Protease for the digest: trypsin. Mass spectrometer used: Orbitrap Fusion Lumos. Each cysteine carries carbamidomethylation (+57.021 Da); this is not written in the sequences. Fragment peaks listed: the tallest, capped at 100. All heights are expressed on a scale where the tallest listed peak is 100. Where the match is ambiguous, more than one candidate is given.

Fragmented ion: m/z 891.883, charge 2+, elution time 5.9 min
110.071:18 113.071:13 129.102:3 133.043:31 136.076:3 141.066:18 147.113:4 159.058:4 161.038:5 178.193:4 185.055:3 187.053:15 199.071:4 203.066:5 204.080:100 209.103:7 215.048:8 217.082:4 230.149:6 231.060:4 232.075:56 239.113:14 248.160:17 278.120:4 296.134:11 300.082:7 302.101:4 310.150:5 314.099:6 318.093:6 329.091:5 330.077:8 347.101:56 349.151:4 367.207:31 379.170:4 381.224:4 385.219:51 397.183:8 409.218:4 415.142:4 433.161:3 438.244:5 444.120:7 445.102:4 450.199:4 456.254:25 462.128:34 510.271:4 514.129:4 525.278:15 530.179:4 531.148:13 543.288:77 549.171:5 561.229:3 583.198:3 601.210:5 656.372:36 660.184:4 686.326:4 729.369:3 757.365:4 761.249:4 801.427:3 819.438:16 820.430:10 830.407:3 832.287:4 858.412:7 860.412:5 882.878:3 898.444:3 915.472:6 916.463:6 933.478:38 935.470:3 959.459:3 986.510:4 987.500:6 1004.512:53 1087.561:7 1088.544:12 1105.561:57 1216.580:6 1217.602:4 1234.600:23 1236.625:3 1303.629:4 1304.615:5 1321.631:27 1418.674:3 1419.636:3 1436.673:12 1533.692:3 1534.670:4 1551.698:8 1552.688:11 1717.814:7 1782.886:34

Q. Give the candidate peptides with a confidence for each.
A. CADDSETANYISAHTK [confident, 99%]

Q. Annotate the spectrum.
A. a2 (204.080), y5 (543.288), y10 (1105.561), b2 (232.075), b3 (347.101), y9 (1004.512), y3 (385.219), y8 (933.478), y6 (656.372), b4 (462.128), a1 (133.043), y3-H2O (367.207), y12 (1321.631), y4 (456.254), y11 (1234.600), H immonium (110.071), y2 (248.160), y7 (819.438), y5-H2O (525.278), HT internal (239.113), b5-H2O (531.148), y10-NH3 (1088.544), y13 (1436.673), SAH internal (296.134), y14 M+1 (1552.688), SAHT internal (397.183), y14 (1551.698), AH internal (209.103), b4-H2O (444.120), DDS-H2O internal (300.082), y10-H2O (1087.561), DDS internal (318.093), y2-H2O (230.149), y8-H2O (915.472), DS internal (203.066), y4-H2O (438.244), AHT internal (310.150), y12-NH3 (1304.615), b3-H2O (329.091), ANY internal (349.151), y1 (147.113), SE internal (217.082), ISAH internal (409.218), y14-NH3 (1534.670), SE-H2O internal (199.071), y12-H2O (1303.629), y9-H2O (986.510), TANY internal (450.199), DD internal (231.060), y14-H2O (1533.692), y1-H2O (129.102), DS-H2O internal (185.055), Y immonium (136.076), y13-NH3 (1419.636), prec-H2O 2+ (882.878), y7-H2O (801.427)

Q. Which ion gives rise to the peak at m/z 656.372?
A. The ion observed at m/z 656.372 is y6. It represents the last 6 residues (ISAHTK), charge 1+.

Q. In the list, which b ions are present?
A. b2, b3 and b4.

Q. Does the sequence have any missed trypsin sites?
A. None present.

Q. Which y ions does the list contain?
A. y1, y2, y3, y4, y5, y6, y7, y8, y9, y10, y11, y12, y13 and y14.